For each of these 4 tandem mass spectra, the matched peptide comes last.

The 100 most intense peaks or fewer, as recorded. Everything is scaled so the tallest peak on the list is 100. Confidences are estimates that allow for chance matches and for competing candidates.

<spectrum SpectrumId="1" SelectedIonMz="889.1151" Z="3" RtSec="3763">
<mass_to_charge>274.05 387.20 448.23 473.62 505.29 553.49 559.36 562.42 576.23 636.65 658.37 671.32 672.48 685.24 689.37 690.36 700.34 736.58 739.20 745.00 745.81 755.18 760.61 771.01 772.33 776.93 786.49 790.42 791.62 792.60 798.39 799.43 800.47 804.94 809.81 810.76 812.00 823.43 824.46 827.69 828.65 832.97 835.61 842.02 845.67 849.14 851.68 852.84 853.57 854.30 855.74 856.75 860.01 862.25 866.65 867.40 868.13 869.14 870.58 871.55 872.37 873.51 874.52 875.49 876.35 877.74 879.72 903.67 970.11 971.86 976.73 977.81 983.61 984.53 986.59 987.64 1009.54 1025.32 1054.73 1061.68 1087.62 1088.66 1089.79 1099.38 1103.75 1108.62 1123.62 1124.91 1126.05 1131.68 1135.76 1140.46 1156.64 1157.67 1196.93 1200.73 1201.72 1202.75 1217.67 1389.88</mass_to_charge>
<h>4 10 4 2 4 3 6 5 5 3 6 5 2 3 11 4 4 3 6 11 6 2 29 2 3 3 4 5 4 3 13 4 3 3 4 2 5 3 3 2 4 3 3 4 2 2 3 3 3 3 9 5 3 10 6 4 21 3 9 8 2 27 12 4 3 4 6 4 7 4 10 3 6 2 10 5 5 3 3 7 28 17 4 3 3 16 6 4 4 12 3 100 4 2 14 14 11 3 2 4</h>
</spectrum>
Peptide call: C[Carbamidomethyl]IIPNETKSPGVMDNPLVM[Oxidation]HQLR
Conf.: high, 99%
Fragment annotation:
ion	m/z
b2	274.05
b3	387.20
y5	700.34
y20^3	760.61
y21^3	798.39
y14^2	812.00
y15^2	855.74
y17^2	970.11
y8	1009.54
b10 or y20^2	1140.46
y21^2	1196.93

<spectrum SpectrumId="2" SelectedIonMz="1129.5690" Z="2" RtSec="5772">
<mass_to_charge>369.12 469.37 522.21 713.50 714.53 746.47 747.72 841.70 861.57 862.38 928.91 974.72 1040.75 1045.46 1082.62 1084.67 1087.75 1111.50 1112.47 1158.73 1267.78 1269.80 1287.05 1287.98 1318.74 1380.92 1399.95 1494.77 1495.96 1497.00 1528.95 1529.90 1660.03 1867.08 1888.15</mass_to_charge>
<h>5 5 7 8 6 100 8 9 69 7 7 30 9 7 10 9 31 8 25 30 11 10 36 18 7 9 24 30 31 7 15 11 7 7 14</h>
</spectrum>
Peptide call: QNKDLMELQALIDSHFEAR
Conf.: high, 99%
Fragment annotation:
ion	m/z
b4-17	469.37
b6-17	713.50
y6	746.47
b7-18	841.70
y7	861.57
y7 iso1	862.38
y8	974.72
b9-18	1082.62
y9	1087.75
y10	1158.73
b11-17	1267.78
y11-17	1269.80
y11	1287.05
y11 iso1	1287.98
b12-17	1380.92
y12	1399.95
b13-17	1495.96
b13-17 iso1	1497.00
y13	1528.95
y13 iso1	1529.90
y14	1660.03
b16-17	1867.08
y16	1888.15

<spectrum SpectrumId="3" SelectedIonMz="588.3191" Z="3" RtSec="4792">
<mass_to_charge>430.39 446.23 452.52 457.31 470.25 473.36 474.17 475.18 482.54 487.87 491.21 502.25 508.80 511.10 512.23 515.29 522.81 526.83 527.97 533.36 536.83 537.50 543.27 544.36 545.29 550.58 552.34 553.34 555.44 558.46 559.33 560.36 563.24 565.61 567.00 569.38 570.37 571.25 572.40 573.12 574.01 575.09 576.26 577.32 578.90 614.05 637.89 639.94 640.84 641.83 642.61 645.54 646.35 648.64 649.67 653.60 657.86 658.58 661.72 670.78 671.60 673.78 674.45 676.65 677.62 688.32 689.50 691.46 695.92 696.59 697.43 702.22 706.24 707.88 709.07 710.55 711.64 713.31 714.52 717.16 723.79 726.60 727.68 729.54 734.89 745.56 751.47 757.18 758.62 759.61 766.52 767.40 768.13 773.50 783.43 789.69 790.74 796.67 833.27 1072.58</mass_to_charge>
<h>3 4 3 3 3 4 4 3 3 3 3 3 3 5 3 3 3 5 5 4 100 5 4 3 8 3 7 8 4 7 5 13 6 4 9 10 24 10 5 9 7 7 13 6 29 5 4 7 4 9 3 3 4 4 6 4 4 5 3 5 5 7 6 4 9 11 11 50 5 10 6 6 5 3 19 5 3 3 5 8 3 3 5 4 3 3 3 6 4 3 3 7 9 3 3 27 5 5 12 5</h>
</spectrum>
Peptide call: NKFTSIPDAMDIVLAK
Conf.: high, 99%
Fragment annotation:
ion	m/z
y4	430.39
b4	491.21
y10^2	536.83
b10^2	553.34
b5-18	560.36
b6	691.46
b13^2	717.16
y7	789.69
y7 iso1	790.74
y10	1072.58

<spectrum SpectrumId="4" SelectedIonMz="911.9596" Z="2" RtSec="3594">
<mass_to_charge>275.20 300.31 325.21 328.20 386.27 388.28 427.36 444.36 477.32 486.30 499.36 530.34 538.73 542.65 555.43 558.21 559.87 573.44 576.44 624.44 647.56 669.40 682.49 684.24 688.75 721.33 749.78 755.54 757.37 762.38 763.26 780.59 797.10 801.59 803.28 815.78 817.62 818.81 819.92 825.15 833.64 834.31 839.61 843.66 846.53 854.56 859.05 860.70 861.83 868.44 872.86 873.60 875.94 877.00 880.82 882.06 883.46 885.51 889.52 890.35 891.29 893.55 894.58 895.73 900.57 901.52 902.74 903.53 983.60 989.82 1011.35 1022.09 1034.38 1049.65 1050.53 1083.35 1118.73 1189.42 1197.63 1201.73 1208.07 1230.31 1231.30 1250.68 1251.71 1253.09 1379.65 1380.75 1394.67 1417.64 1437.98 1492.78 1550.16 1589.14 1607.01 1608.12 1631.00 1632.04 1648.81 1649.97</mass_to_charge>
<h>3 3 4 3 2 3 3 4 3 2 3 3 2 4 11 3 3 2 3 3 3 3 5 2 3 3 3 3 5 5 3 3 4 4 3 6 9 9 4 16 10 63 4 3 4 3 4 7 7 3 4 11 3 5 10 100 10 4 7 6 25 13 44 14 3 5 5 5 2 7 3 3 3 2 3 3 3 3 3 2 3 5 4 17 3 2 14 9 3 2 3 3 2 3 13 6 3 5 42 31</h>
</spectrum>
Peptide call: VAELYEEEMRELRR
Conf.: high, 99%
Fragment annotation:
ion	m/z
b3	300.31
y3-17	427.36
y3	444.36
y4-18	555.43
b5-18	558.21
y4	573.44
b5	576.44
b13^2	825.15
b7	834.31
y6	860.70
y8	1118.73
b10	1250.68
b10 iso1	1251.71
b11	1379.65
b11 iso1	1380.75
b12	1492.78
b13	1648.81
b13 iso1	1649.97

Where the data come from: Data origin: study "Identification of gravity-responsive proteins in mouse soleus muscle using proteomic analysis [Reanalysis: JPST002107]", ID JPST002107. The sample analysed here came from Mus musculus. enzyme=trypsin. The measurements used LTQ Orbitrap Elite as the mass spectrometer and CID for fragmentation. The fragment scans are low resolution (about ±0.5 m/z).